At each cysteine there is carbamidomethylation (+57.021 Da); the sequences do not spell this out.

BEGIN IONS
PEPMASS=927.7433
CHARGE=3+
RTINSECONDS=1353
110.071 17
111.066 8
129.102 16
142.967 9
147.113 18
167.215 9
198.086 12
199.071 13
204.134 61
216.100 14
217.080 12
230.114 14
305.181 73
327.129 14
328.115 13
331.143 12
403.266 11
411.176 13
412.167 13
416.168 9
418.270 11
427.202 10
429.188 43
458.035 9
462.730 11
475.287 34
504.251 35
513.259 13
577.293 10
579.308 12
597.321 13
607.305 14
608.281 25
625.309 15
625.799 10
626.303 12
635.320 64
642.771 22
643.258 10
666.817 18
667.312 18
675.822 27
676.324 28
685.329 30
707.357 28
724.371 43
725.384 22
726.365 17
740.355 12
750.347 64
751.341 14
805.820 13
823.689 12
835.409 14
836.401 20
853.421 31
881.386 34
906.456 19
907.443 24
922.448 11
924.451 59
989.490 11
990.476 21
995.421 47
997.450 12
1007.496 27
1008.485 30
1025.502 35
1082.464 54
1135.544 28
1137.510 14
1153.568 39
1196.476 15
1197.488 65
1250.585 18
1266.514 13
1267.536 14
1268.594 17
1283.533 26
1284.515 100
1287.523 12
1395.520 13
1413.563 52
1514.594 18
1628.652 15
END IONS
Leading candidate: QYHPVVEATQNTESN[+0.9840]SNMDCGLTGK
Conf.: confident, 98%
Molecular formula: C113H177N33O45S2
Share of listed intensity explained: 79%
Bonds covered: 21 of 24
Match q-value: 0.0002
From protein: Lysine-specific demethylase 9 (RSBN1, Q5VWQ0)
Order not fixed by the main ion series: Q1-H3, P4-V5
Annotated peaks:
110.071: imm. H
129.102: y1-H2O+
147.113: y1+
198.086: internal NT-H2O
199.071: internal ES-H2O
204.134: y2+
216.100: internal NT
217.080: internal ES
230.114: internal TQ
305.181: y3+
331.143: internal CGL
411.176: b3-H2O+
412.167: b3-NH3+
418.270: y4+
429.188: b3+
462.730: b8++
475.287: y5+
504.251: b9-H2O++
513.259: b9++
577.293: b10++
597.321: internal PVVEAT
607.305: b5-H2O+
608.281: b5-NH3+
625.309: b5+
625.799: b11-NH3++
626.303: b11-NH3++ 13C
635.320: y6+
642.771: y12++
675.822: b12-H2O++
676.324: b12-NH3++
707.357: b6-NH3+
724.371: b6+
740.355: b13-H2O++
750.347: y7+
805.820: y15-H2O++
835.409: b7-H2O+
836.401: b7-NH3+
853.421: b7+
881.386: y8+
906.456: b8-H2O+
907.443: b8-NH3+
924.451: b8+
995.421: y9+
1007.496: b9-H2O+
1008.485: b9-NH3+
1025.502: b9+
1082.464: y10+
1135.544: b10-H2O+
1153.568: b10+
1197.488: y11+
1250.585: b11-NH3+
1266.514: y12-H2O+
1284.515: y12+
1413.563: y13+
1514.594: y14+
1628.652: y15+

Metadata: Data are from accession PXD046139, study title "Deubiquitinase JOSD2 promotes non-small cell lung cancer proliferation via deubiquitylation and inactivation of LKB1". The sample was sourced from Homo sapiens. Protein cleavage by trypsin. Spectra were acquired by HCD fragmentation; the instrument was Q Exactive Plus.